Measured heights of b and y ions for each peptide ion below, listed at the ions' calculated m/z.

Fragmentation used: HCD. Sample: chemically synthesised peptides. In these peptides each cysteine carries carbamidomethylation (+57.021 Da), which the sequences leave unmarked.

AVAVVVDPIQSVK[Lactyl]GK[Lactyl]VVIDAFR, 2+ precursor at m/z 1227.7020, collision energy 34
171.113|343 (b2)
175.119|193 (y1)
242.150|856 (b3)
322.187|27 (y2)
341.218|999 (b4)
393.224|500 (y3)
440.287|462 (b5)
508.251|203 (y4)
539.355|40 (b6)
621.336|131 (y5)
654.382|40 (b7)
720.404|168 (y6)
819.472|171 (y7)
1019.588|44 (y8)
1076.610|337 (y9)
1276.726|285 (y10)
1375.794|127 (y11)
1462.826|286 (y12)
1590.885|169 (y13)
1703.969|44 (y14)
1801.022|598 (y15)
1916.049|162 (y16)

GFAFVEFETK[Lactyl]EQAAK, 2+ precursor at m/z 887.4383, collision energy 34
147.113|575 (y1)
205.097|686 (b2)
276.134|999 (b3)
289.187|247 (y3)
417.246|290 (y4)
423.203|307 (b4)
847.452|257 (y7)
976.495|423 (y8)
1123.563|292 (y9)
1228.589|313 (b10)
1252.606|397 (y10)

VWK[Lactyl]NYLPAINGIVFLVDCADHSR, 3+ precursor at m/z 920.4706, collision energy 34
175.119|999 (y1)
262.151|115 (y2)
286.155|124 (b2)
399.210|495 (y3)
486.271|179 (b3)
876.461|99 (b6)
973.514|193 (b7)

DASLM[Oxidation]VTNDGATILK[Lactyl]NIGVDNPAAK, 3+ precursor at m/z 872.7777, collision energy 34
147.113|113 (y1)
187.071|88 (b2)
218.150|96 (y2)
274.103|231 (b3)
289.187|20 (y3)
386.240|328 (y4)
387.187|202 (b4)
500.283|181 (y5)
615.310|215 (y6)
714.378|106 (y7)
771.400|999 (y8)
884.484|206 (y9)
998.527|421 (y10)
1198.643|242 (y11)
1311.727|177 (y12)
1424.811|54 (y13)
1525.858|56 (y14)

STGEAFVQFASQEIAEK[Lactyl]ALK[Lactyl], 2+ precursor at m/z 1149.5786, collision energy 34
593.257|571 (b6)
732.414|309 (y5)
803.451|757 (y6)
1045.578|337 (y8)
1260.668|696 (y10)
1331.705|999 (y11)
1478.774|789 (y12)
1606.832|816 (y13)
1705.901|382 (y14)

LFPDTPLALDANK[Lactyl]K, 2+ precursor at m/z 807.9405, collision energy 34
147.113|67 (y1)
261.160|115 (b2)
347.229|113 (y2)
461.272|94 (y3)
521.301|157 (y9(2+))
532.309|236 (y4)
571.824|66 (y10(2+))
574.287|9 (b5)
647.336|276 (y5)
677.864|95 (y12(2+))
751.398|26 (y13(2+))
760.420|292 (y6)
831.457|452 (y7)
944.541|162 (y8)
1041.594|999 (y9)
1142.642|209 (y10)
1257.668|150 (y11)
1354.721|369 (y12)
1501.790|11 (y13)

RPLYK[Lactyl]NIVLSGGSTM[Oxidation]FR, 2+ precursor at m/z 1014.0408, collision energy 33
175.119|999 (y1)
322.187|351 (y2)
367.245|125 (b3)
528.814|184 (b8(2+))
530.309|160 (b4)
730.425|212 (b5)
844.468|189 (b6)
957.552|331 (b7)
1056.620|610 (b8)
1169.704|757 (b9)
1256.736|362 (b10)
1370.779|245 (b12)
1457.811|239 (b13)